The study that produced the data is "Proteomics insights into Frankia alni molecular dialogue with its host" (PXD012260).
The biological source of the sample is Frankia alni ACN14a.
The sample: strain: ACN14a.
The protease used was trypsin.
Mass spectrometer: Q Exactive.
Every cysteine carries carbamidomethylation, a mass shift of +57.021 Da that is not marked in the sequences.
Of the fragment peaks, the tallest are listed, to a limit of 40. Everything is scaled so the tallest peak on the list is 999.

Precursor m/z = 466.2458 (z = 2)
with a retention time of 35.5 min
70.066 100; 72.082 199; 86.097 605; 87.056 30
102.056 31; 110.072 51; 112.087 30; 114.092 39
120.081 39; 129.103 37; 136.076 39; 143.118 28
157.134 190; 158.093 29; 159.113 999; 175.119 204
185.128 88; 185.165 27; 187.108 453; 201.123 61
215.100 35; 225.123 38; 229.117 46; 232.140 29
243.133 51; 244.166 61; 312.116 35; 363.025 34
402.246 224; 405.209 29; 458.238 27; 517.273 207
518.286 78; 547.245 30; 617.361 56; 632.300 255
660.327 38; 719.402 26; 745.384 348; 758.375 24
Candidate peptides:
- SVLDDGLGR - 99%
Molecular formula: C38H66N12O15 | Calculated monoisotopic mass: 930.4771 Da | Protein's organism: Frankia alni | Stretches of unproven order: S1-V2, G6-L7
Explained peaks:
70.066 100 "?"; 72.082 199 "V immonium"; 86.097 605 "L/I immonium"; 87.056 30 "?"
102.056 31 "?"; 110.072 51 "?"; 112.087 30 "R-NH3 immonium"; 114.092 39 "?"
120.081 39 "?"; 129.103 37 "?"; 136.076 39 "?"; 143.118 28 "?"
157.134 190 "?"; 158.093 29 "y1-NH3"; 159.113 999 "a2"; 175.119 204 "y1"
185.128 88 "?"; 185.165 27 "?"; 187.108 453 "b2"; 201.123 61 "int LD-CO"
215.100 35 "?"; 225.123 38 "?"; 229.117 46 "int LD"; 232.140 29 "y2"
243.133 51 "?"; 244.166 61 "?"; 312.116 35 "?"; 363.025 34 "?"
402.246 224 "y4"; 405.209 29 "?"; 458.238 27 "?"; 517.273 207 "y5"
518.286 78 "?"; 547.245 30 "?"; 617.361 56 "?"; 632.300 255 "y6"
660.327 38 "?"; 719.402 26 "?"; 745.384 348 "y7"; 758.375 24 "?"